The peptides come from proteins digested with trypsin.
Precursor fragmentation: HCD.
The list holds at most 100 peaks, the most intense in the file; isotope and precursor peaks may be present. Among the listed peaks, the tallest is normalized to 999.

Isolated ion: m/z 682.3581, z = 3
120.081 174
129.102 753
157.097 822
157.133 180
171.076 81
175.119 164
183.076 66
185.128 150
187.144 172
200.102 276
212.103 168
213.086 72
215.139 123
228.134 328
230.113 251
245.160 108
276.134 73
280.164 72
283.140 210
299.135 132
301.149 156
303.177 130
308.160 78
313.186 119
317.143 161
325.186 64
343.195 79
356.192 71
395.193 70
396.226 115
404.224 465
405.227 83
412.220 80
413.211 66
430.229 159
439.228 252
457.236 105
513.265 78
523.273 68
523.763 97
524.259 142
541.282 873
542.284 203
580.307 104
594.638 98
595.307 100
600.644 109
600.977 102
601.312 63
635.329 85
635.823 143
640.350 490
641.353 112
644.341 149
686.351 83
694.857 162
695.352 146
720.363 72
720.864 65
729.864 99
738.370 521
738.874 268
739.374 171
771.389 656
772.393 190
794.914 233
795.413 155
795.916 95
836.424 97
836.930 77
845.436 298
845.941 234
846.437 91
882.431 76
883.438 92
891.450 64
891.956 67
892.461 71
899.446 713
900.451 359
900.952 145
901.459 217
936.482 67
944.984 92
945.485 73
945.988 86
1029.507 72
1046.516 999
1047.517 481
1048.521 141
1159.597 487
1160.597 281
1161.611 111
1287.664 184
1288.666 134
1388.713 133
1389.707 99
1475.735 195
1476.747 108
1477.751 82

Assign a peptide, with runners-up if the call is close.
(+43.01)-LAQTLSTQLFQMVHTQR (0.99)

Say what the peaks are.
1046.516 y8 | 541.282 y4 | 157.097 b1 | 129.102 a1 | 899.446 y7 | 771.389 y6 | 738.370 y12^2 | 640.350 y5 | 1159.597 y9 | 1047.517 y8 isotope | 404.224 y3 | 900.451 y7 isotope | 228.134 b2 | 845.436 y14^2 | 1160.597 y9 isotope | 200.102 internal-AQ | 738.874 y12^2 isotope | 439.228 b4-H2O | 230.113 internal-QT | 845.941 y14^2 isotope | 794.914 y13^2 | 901.459 y7 2nd isotope | 283.140 internal-AQT-H2O | 542.284 y4 isotope | 1475.735 y12 | 772.393 y6 isotope | 1287.664 y10 | 120.081 imm F | 187.144 internal-TL-CO | 739.374 y12^2 2nd isotope | 212.103 internal-QT-H2O | 175.119 y1 | 694.857 y11^2 | 317.143 internal-STQ | 430.229 internal-QTLS | 301.149 internal-AQT | 795.413 y13^2 isotope | 644.341 y10^2 | 635.823 y10-NH3^2 | 524.259 y4-NH3 | 1048.521 y8 2nd isotope | 1288.666 y10 isotope | 1388.713 y11 | 299.135 internal-STQ-H2O | 303.177 y2 | 215.139 internal-TL | 641.353 y5 isotope | 1161.611 y9 2nd isotope | 1476.747 y12 isotope | 457.236 b4 | 580.307 y9^2 | 729.864 y12-NH3^2 | 1389.707 y11 isotope | 523.763 y8^2 | 836.424 y14-H2O^2 | 795.916 y13^2 2nd isotope | 944.984 y16^2 | 846.437 y14^2 2nd isotope | 945.988 y16^2 2nd isotope | 635.329 y10-H2O^2 | 405.227 y3 isotope | 686.351 y11-NH3^2 | 1477.751 y12 2nd isotope | 343.195 internal-QTL | 836.930 y14-H2O^2 isotope | 882.431 y7-NH3 | 276.134 internal-FQ | 945.485 y16^2 isotope | 356.192 b3 | 523.273 y4-H2O | 325.186 internal-QTL-H2O

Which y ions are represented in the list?
y1, y2, y3, y4, y5, y6, y7, y8, y9, y10, y11, y12, y13, y14 and y16.